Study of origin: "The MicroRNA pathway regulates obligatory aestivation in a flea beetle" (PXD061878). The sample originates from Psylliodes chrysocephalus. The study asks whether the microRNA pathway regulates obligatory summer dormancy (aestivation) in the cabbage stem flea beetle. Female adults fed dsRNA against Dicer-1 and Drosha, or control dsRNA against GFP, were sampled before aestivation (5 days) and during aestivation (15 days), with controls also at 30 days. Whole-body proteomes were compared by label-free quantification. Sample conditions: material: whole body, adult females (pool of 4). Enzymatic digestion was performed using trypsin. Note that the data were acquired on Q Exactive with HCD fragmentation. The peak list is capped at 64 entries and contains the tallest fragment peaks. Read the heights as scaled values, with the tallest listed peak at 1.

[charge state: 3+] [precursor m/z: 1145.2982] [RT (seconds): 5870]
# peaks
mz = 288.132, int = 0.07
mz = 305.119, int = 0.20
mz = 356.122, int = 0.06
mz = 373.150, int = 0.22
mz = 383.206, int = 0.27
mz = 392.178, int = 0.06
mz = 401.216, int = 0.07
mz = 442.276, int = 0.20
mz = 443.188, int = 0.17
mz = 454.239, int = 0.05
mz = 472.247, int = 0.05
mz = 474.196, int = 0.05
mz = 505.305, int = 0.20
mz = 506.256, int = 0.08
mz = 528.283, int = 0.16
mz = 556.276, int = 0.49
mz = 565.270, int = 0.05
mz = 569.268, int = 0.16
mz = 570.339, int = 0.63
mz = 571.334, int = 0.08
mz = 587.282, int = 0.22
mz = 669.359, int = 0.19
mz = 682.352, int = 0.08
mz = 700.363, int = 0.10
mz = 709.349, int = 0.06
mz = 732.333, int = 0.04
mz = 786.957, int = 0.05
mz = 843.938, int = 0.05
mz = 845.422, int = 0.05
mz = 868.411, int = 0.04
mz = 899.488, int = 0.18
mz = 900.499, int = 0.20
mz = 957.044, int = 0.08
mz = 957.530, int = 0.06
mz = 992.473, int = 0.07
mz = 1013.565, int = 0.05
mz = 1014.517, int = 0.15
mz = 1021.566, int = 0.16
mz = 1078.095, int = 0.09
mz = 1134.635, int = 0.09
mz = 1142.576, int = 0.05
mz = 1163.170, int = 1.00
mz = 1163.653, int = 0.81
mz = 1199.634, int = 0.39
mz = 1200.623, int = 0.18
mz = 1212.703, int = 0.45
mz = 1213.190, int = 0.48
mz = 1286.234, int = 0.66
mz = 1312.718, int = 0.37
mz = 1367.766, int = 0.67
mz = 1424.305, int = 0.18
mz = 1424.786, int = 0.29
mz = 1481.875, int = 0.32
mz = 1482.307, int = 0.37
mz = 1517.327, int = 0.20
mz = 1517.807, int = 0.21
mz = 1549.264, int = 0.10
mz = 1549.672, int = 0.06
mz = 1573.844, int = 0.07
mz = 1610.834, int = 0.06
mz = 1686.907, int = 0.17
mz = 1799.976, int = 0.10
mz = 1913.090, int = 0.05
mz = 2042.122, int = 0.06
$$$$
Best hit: LTWADLYFVGLLEILNFILGKDLTDGAPGLR (confidence 0.99)
Formula: C163H253N37O44
Precursor mass error: +0.9 ppm
Matched intensity: 60%
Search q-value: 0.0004
Protein: glutathione transferase (PSYICH_LOCUS2008, A0A9P0G7A7)
Measured neutral mass: 3432.873 Da
Residues whose order the peaks leave open: L1-W3, N16-I18, G20-K21, L23-D25, G26-A27, P28-G29, L30-R31
Peak annotations: 288.13 internal TW, 373.15 internal WAD, 383.21 b3-H2O, 392.18 internal DLY, 401.22 b3, 442.28 y4, 454.24 b4-H2O, 472.25 b4, 474.20 internal TWAD, 569.27 b5-H2O, 570.34 y6, 587.28 b5, 682.35 b6-H2O, 700.36 b6, 845.42 b7-H2O, 899.49 y9, 900.50 y17++, 957.04 y18++, 992.47 b8-H2O, 1014.52 y10, 1021.57 y19++, 1078.10 y20++, 1134.64 y21++, 1163.17 y22++, 1199.63 y12, 1212.70 y23++, 1286.23 y24++, 1312.72 y13, 1367.77 y25++, 1424.31 y26++, 1517.33 y28++, 1573.84 b29++, 1686.91 y16, 1799.98 y17, 1913.09 y18, 2042.12 y19